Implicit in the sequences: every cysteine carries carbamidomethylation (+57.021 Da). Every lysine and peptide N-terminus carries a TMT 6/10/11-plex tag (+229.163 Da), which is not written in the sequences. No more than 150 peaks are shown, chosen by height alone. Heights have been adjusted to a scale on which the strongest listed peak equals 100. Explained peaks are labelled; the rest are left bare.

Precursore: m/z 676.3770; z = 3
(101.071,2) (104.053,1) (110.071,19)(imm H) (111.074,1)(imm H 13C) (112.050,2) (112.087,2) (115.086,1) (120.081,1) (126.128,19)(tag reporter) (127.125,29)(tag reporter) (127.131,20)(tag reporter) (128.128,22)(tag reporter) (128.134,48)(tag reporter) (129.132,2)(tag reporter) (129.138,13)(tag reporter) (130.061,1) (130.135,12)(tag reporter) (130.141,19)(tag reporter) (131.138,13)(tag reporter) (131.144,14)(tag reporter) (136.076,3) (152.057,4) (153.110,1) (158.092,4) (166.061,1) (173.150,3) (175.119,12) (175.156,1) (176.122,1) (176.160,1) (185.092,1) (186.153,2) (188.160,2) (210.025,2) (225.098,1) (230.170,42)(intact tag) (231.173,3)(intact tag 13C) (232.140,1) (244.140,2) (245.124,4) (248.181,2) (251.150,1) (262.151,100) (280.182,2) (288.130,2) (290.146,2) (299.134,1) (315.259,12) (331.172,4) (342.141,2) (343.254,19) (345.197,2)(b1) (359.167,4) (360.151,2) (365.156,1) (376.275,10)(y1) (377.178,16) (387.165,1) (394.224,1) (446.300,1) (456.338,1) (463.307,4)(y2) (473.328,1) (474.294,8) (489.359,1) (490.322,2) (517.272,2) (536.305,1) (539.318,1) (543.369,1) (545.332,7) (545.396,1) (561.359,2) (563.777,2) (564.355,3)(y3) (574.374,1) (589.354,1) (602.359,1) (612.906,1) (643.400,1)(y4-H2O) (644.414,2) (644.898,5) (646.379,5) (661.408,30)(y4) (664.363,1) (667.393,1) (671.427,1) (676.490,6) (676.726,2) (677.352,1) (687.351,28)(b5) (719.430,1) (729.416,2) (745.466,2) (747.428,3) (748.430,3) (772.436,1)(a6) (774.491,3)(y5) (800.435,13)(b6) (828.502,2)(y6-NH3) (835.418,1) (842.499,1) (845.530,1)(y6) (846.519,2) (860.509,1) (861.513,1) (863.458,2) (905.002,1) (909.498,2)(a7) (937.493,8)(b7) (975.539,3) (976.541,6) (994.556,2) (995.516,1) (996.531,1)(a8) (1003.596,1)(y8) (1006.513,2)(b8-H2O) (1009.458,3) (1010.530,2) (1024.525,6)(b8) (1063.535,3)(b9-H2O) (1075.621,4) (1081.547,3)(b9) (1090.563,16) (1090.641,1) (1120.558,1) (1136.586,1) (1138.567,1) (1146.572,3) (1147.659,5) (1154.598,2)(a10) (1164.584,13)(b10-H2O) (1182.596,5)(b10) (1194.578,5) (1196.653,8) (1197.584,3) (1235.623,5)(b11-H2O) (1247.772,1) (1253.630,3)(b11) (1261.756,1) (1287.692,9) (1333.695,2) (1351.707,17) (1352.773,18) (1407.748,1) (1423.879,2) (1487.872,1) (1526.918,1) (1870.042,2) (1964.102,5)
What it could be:
#1 DLGGDIHSGTALPTSK 99%
Elemental formula: C82[13C]8H149N21[15N]2O29
Theoretical neutral mass: 2026.1101 Da
Error: -0.4 ppm
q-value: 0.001
Protein: Afadin (AFDN, P55196)
Protein positions: 535-550
Species: Homo sapiens
Termini: one end was not made by the enzyme
Residues the ladder does not order: L2-D5

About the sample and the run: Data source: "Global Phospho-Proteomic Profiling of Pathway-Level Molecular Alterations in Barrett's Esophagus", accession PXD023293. Material from Homo sapiens was analysed. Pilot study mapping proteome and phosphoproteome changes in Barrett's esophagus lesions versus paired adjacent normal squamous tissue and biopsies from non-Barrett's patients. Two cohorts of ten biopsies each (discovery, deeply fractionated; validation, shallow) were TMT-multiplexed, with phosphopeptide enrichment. Conditions of this sample: material: esophageal biopsy; multiplexed: Barrett's esophagus, paired adjacent normal and non-Barrett's control biopsies. The protease used was trypsin. Spectra were acquired on Q Exactive HF-X. The peak lists were processed by MaxQuant, which moves fragments of known charge to their 1+ m/z.